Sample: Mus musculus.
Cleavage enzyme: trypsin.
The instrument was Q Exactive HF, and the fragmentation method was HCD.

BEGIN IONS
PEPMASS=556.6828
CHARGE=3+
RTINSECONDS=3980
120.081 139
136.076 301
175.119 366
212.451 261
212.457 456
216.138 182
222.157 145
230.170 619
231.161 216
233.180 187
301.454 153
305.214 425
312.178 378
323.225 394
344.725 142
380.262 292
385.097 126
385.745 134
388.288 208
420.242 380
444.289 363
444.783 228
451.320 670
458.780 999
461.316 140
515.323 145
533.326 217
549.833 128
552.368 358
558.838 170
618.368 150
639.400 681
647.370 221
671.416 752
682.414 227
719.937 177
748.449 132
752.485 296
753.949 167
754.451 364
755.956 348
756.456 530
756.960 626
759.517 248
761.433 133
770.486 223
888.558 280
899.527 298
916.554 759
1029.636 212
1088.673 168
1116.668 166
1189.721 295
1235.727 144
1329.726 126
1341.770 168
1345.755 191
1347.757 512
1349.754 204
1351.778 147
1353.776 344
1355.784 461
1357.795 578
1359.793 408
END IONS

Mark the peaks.
231.161,b1++
305.214,whole tag
344.725,b3++
385.745,b4-NH3++
451.320,y1
458.780,b5++
461.316,b1
515.323,b6++
549.833,b7-H2O++
552.368,y2
558.838,b7++
639.400,y3
671.416,b3-NH3
752.485,y4
770.486,b4-NH3
888.558,a5
899.527,b5-NH3
916.554,b5
1029.636,b6
1088.673,a7
1116.668,b7
1189.721,y8-H2O

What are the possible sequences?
{"[TMTpro]-RINVELSTK[TMTpro]": 0.99}

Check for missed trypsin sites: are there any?
Number missed: 1, directly after R1.

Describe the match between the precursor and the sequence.
Calculated m/z 556.6815 implies an error of +2.3 ppm.

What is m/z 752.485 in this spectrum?
The peak at m/z 752.485 is assigned to y4, which represents the last 4 residues (LSTK), charge 1+.

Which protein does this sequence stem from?
RNA-binding protein 14 (Rbm14, Q8C2Q3), residues 141 to 149; number of other genes with the same peptide: 1.